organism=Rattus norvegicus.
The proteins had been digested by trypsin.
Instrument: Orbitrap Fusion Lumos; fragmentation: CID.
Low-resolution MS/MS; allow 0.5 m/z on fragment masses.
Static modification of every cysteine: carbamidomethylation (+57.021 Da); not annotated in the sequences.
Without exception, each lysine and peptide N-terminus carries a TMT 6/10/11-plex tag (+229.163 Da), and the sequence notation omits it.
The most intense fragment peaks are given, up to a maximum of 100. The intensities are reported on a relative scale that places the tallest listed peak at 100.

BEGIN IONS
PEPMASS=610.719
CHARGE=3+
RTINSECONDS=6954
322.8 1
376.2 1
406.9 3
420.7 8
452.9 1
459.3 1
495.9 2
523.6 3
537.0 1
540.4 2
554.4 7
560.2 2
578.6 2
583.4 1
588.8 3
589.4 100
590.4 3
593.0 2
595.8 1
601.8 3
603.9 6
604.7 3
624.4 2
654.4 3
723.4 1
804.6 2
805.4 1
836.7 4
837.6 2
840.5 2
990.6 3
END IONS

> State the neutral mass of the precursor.
(m/z − 1.00728) × 3 = 1829.135 Da.

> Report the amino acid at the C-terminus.
It is lysine (K).

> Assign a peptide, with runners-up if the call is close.
GKPVPGLVTM[Oxidation]K, probability 0.99

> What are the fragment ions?
y2 523.6, y3 624.4, y5 836.7, y7 990.6, b4++ 420.7, b7++ 554.4, b8++ 603.9, b9++ 654.4, y5 isotope 837.6

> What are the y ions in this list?
y2, y3, y5 and y7.

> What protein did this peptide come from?
Alpha-1-macroglobulin (A1m, Q63041), residues 255 to 265 (other genes whose proteins hold it: 1).

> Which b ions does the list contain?
b4, b7, b8 and b9.

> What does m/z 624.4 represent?
That's y3 at m/z 624.4, in other words the last 3 residues (TMK), charge 1+.